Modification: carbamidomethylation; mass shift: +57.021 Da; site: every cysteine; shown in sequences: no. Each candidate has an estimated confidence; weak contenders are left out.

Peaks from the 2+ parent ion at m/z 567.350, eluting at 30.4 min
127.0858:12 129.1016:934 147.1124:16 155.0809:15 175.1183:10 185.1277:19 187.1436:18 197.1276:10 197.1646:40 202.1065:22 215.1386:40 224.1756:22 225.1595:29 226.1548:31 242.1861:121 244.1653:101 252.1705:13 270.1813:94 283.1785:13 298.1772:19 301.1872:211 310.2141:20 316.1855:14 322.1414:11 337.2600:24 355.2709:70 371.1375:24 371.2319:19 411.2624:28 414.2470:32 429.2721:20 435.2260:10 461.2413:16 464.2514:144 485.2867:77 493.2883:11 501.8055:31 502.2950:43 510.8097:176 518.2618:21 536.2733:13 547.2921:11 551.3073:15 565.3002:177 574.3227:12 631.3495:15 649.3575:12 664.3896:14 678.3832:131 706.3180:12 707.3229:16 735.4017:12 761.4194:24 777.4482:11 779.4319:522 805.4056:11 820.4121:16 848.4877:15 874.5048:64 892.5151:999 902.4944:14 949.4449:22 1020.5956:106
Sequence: IKLTITYGPK, confident
Modifications: none | Formula: C54H92N12O14 | Calculated mass: 1132.6856 Da | Explained intensity: 86% | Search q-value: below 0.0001 | Observed mass: 1132.685 Da | Order not fixed by the main ion series: none
Explained peaks: 127.0858 internal-GP-CO; 129.1016 y1-H2O; 147.1124 y1; 155.0809 internal-GP; 187.1436 internal-LT-CO; 197.1276 internal-LT-H2O; 215.1386 internal-LT; 224.1756 b2-H2O; 225.1595 b2-NH3; 226.1548 y2-H2O; 242.1861 b2; 244.1653 y2; 283.1785 y3-H2O; 298.1772 internal-TIT-H2O; 301.1872 y3; 316.1855 internal-TIT; 322.1414 internal-TYG; 337.2600 b3-H2O; 355.2709 b3; 429.2721 internal-LTIT; 435.2260 internal-ITYG; 464.2514 y4; 485.2867 b9-H2O²⁺; 501.8055 y9-H2O²⁺; 502.2950 y9-NH3²⁺; 510.8097 y9²⁺; 547.2921 y5-H2O; 565.3002 y5; 678.3832 y6; 761.4194 y7-H2O; 779.4319 y7; 874.5048 y8-H2O; 892.5151 y8

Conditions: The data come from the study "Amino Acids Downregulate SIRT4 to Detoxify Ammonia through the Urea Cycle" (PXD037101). This sample is of Mus musculus origin. Experimental condition: material: liver; extract: carbamyl-lysine peptide immunoenrichment. enzyme=trypsin. Spectra were recorded on Orbitrap Fusion Lumos using HCD fragmentation.